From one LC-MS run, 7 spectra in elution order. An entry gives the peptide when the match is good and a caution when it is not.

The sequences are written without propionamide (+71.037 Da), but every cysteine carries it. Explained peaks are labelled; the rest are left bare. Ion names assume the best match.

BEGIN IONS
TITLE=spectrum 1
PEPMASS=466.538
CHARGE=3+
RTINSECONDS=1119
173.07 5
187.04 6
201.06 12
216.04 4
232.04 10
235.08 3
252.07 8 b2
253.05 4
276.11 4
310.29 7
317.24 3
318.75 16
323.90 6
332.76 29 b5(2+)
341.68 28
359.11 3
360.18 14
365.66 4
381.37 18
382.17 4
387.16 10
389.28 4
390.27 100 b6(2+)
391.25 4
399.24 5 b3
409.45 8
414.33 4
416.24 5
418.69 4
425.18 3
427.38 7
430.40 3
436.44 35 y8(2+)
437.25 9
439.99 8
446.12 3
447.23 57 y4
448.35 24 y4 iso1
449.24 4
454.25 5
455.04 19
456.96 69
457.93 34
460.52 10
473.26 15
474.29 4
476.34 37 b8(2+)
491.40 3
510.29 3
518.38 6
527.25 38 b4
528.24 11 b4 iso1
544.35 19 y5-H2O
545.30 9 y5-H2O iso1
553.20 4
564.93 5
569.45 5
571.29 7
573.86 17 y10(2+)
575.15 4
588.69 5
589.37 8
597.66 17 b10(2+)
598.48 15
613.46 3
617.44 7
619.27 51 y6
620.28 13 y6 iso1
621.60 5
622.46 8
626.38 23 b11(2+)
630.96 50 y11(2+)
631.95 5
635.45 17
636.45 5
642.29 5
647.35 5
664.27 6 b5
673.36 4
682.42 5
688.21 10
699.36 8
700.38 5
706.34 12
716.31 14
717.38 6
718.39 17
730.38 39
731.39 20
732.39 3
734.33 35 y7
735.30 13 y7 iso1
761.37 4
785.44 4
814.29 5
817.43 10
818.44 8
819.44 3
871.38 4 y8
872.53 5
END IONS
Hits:
1. HNFQHN[+0.9840]GDWGGK, 99%

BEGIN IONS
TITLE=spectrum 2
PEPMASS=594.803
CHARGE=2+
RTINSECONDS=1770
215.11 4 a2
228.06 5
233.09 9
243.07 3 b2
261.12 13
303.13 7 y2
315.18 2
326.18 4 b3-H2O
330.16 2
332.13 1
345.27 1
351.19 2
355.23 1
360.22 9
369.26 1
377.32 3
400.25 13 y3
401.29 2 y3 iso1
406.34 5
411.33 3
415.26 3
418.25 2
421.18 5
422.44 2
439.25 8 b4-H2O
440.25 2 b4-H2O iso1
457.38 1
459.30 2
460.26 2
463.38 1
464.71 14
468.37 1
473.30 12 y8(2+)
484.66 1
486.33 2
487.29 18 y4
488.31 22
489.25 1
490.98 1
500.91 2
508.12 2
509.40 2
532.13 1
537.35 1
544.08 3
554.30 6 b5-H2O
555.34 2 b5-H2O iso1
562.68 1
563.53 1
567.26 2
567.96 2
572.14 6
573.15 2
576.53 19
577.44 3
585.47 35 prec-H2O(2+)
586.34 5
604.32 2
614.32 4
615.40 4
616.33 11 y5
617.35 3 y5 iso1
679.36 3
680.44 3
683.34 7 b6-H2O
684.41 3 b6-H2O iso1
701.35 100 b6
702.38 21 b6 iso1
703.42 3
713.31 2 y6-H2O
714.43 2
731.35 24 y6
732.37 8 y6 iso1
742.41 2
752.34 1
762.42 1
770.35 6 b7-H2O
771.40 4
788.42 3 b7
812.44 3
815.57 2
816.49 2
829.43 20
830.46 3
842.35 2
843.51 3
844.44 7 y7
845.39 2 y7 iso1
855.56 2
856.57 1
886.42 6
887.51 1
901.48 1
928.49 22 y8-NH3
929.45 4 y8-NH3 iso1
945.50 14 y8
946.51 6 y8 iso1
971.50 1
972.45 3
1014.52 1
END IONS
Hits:
1. EITLDESPQR with an M+1 precursor, 99%

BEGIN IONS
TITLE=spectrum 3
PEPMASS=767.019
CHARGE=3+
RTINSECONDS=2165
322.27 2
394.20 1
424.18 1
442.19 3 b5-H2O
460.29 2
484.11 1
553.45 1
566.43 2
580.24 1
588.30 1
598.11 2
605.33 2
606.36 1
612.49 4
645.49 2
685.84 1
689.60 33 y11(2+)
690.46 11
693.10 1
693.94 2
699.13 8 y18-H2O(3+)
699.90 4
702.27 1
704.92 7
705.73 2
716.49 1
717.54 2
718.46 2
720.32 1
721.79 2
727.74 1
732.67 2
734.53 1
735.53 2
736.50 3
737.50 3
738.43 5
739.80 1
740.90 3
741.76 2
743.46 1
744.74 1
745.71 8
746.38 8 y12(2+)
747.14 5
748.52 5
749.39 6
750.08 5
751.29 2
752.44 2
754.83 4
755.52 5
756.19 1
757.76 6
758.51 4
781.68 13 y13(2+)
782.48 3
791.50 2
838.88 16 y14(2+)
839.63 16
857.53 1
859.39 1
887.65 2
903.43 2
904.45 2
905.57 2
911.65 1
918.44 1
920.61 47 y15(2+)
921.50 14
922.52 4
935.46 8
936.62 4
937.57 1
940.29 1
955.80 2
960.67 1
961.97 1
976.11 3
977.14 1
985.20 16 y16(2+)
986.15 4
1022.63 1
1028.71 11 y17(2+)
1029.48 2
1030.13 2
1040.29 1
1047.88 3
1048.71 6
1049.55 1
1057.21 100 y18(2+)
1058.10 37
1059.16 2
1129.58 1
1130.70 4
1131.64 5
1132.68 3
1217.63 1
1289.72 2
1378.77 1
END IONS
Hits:
1. SVGSEYNALPNAEEKQN[+0.9840]YER, 60%
2. SVGSEYNALPN[+0.9840]AEEKQNYER, 20%
3. SVGSEYNALPNAEEKQ[+0.9840]NYER, 5%
Too few site-determining ions to place the modification firmly.

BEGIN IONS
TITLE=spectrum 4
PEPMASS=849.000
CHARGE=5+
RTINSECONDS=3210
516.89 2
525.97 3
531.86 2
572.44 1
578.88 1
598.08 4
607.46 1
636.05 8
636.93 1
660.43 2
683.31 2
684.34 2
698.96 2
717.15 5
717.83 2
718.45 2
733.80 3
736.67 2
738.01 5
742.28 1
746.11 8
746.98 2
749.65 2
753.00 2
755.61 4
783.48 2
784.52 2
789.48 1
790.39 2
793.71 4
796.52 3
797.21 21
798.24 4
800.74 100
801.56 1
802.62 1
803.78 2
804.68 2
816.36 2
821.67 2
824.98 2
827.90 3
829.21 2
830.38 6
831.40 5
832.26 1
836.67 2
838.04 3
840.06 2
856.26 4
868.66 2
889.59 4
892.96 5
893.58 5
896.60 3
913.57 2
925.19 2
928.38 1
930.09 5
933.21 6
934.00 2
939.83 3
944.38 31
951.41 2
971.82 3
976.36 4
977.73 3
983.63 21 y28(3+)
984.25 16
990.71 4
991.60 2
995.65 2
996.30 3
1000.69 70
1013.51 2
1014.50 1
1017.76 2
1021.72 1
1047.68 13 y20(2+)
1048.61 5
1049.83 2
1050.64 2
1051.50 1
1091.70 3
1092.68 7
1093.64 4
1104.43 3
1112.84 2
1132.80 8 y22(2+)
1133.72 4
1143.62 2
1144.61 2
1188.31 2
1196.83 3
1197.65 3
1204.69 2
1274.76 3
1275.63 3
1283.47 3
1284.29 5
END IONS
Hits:
1. ELPQGFPHDASLPDGICQGINDSGETGYGGPCPPPGKPHR with an M+1 precursor, 95%

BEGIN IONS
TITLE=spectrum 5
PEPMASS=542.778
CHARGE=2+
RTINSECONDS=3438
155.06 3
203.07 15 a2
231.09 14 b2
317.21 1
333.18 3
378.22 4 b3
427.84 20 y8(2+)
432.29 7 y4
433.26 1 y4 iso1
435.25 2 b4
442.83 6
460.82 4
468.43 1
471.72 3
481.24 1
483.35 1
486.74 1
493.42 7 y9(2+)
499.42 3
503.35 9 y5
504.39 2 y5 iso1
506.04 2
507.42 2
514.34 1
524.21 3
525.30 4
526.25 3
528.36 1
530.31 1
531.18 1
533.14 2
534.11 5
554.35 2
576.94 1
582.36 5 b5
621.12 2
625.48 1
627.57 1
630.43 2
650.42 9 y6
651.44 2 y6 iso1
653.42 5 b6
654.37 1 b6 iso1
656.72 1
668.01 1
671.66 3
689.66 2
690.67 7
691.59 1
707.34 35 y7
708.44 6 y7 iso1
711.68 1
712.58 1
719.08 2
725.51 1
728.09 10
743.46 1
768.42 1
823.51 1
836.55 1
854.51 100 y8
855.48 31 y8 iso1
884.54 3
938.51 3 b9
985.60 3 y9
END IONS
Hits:
1. VMFGFAN[+0.9840]GIK, 99%

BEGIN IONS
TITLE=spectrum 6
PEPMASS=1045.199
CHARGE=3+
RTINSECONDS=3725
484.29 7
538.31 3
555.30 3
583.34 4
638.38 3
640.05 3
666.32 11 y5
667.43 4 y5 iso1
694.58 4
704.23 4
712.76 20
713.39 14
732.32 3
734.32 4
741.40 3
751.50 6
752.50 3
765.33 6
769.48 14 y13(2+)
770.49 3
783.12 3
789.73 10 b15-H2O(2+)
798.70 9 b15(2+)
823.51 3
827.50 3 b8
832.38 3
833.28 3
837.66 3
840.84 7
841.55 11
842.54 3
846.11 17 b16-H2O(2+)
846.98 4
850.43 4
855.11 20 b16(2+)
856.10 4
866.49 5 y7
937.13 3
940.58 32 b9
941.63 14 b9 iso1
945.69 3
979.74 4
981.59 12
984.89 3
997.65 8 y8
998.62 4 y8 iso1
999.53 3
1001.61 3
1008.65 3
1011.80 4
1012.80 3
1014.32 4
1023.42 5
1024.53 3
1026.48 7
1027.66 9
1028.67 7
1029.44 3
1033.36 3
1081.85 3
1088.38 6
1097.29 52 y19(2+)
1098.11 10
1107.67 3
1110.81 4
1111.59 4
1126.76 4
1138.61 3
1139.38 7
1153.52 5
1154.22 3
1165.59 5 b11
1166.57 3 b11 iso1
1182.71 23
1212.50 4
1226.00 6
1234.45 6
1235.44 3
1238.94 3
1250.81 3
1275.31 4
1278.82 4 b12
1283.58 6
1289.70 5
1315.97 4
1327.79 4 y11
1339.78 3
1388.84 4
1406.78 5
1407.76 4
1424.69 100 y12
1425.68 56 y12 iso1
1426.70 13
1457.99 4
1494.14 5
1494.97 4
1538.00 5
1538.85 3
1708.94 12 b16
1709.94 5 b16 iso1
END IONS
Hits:
1. VEEVKGGQIPQLTDTLPDTNMTVYDQIK with an M+1 precursor, 99%

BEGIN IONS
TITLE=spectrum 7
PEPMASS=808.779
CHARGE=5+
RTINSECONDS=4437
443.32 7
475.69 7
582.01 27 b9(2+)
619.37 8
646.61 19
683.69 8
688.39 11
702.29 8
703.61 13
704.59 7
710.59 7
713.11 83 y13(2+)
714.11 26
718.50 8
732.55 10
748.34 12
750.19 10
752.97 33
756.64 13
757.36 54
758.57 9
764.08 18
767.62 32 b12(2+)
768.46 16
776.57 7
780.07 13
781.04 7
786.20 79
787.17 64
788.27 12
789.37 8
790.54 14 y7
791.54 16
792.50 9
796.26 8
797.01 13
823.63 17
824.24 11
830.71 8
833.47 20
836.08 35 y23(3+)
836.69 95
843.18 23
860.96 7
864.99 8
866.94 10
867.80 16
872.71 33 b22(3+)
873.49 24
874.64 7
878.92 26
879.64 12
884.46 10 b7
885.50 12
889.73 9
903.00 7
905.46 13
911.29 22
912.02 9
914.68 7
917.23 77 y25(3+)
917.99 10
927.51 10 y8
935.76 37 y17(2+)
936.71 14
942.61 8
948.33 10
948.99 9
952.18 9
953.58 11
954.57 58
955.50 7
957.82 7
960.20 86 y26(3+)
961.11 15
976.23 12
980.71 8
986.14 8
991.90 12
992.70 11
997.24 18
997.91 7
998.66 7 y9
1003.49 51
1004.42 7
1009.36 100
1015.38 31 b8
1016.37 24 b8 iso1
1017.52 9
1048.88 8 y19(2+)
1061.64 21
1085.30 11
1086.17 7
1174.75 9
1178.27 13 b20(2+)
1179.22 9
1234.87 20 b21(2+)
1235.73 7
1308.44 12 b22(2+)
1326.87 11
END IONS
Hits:
1. NYHAWDPMFENQTN[+0.9840]GHIINALFPQSNAHNIDLMGK with an M+1 precursor, 35%
2. N[+0.9840]YHAWDPMFENQTNGHIINALFPQSNAHNIDLMGK with an M+1 precursor, 30%
3. NYHAWDPMFEN[+0.9840]QTNGHIINALFPQSNAHNIDLMGK with an M+1 precursor, 10%
4. NYHAWDPMFENQTNGHIIN[+0.9840]ALFPQSNAHNIDLMGK with an M+1 precursor, 5%
5. other, 20%

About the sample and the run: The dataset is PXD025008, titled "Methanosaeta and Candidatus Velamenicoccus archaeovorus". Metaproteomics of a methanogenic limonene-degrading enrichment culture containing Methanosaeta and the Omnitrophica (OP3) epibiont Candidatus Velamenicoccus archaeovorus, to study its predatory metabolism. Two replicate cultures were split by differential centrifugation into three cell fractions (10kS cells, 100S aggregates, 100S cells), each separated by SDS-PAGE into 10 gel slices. The sample: run type: fraction series; organism: Methanosaeta and Candidatus Velamenicoccus archaeovorus (enrichment culture); material: cells; medium: methanogenic medium with limonene as carbon source; fraction: gel slice 10. Enzymatic digestion was performed using trypsin. Mass spectrometer LTQ Orbitrap Velos, fragmentation CID. Low-resolution MS/MS; allow 0.5 m/z on fragment masses.